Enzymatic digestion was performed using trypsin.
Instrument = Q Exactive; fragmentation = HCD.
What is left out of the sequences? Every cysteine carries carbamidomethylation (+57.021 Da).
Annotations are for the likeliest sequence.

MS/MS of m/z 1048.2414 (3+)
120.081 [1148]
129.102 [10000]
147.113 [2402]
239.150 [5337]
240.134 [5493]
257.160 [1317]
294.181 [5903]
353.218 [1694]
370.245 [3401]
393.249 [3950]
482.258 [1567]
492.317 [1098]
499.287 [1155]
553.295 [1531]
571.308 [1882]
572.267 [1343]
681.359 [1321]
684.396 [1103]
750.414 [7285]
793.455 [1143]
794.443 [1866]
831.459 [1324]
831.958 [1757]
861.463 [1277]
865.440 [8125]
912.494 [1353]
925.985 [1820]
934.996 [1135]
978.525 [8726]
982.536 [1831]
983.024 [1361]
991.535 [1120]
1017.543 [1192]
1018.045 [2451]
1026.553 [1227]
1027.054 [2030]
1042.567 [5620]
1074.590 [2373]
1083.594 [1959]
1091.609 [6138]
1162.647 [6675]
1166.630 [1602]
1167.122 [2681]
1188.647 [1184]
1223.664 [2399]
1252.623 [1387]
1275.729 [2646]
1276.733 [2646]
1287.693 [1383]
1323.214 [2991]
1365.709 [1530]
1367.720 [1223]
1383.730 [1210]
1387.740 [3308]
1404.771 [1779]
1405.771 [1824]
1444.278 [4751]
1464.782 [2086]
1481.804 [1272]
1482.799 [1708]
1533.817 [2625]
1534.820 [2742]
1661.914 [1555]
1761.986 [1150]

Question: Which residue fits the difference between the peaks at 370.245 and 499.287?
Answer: Peak-to-peak difference 129.042; matches glutamate (E), residue mass 129.043.

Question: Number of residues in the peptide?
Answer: 28 residues long.

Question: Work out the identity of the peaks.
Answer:
* 129.102 = y1-H2O
* 978.525 = y9
* 865.440 = y8
* 750.414 = y7
* 1162.647 = y11
* 1091.609 = y10
* 294.181 = y2
* 1042.567 = prec-NH3+++
* 240.134 = b2-NH3
* 239.150 = b2-H2O
* 393.249 = y3
* 370.245 = b3
* 1387.740 = y13-NH3
* 1534.820 = y14 M+1
* 1167.122 = y21++ M+1
* 1275.729 = y12
* 1276.733 = y12 M+1
* 1533.817 = y14
* 1018.045 = b18-NH3++
* 147.113 = y1
* 1074.590 = y10-NH3
* 1027.054 = b18++ M+1
* 794.443 = b7-NH3
* 1405.771 = y13 M+1
* 925.985 = b16-NH3++
* 1404.771 = y13
* 831.958 = y15++ M+1
* 1482.799 = b13 M+1
* 353.218 = b3-NH3
* 1166.630 = y21++
* 482.258 = b4-NH3
* 1661.914 = y15
* 553.295 = b5-NH3
* 1365.709 = b12-NH3
* 1252.623 = b11-NH3
* 831.459 = y15++
* 681.359 = b6-NH3
* 257.160 = b2
* 861.463 = b15-NH3++
* 1481.804 = b13
* 1026.553 = b18++
* 1017.543 = b18-H2O++
* 499.287 = b4
* 120.081 = b2-H2O++
* 793.455 = b7-H2O
* 492.317 = y4

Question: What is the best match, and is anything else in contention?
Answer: {"QKLEAQLTENNIVKEELALLDGSNVVFK": 0.99}

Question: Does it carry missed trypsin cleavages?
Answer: Cleavage did not occur after K2 and K14; the total is 2.

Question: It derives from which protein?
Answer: Prefoldin subunit 6 (PFDN6, O15212), residues 31 to 58.

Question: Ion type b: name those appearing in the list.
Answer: b2, b3, b4, b13 and b18.